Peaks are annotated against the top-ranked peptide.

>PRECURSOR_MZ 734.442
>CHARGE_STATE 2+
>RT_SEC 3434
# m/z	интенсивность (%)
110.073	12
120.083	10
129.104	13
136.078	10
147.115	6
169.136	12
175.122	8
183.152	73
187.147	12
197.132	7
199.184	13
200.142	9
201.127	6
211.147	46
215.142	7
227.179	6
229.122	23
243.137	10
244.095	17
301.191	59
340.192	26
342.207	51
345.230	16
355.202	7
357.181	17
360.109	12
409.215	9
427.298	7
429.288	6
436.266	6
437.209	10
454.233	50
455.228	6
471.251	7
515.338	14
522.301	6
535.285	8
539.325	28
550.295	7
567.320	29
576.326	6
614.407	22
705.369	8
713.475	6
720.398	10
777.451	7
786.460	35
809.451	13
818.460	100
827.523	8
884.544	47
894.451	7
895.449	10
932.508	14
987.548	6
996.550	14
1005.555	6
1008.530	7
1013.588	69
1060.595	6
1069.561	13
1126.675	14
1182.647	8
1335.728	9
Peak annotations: 175.122 (y1 +R); 345.230 (y3 +GL); 515.338 (y5 +AV); 614.407 (y6 +V); 713.475 (y7 +V); 827.523 (y8 +N); 884.544 (y9 +G); 1013.588 (y10 +E); 1126.675 (y11 +I); 229.122 (b2 +LD); 342.207 (b3 +L); 201.127 (a2); 471.251 (DLIE internal)
Putative IDs: {"LDLIEGNVVAVGLR": "confident"}
Modifications: none | Molecular formula: C65H114N18O20 | Monoisotopic mass: 1466.8457 Da | Explained intensity: 26% | Bond coverage: 10 of 13 | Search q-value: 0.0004 | From protein: Mechanosensitive ion channel family protein (CKN69_12850, A0A2R8A1Q8) | Species: Carnobacterium divergens | Precursor neutral mass: 1466.869 Da | Residues whose order the peaks leave open: L1-D2, A10-V11, G12-L13

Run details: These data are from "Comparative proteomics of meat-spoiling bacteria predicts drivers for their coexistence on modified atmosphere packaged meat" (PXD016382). Sample conditions: material: bacterial cells; medium: meat simulation medium; time: exponential growth phase. Proteolytic enzyme: trypsin. Acquisition: HCD on Q Exactive HF-X.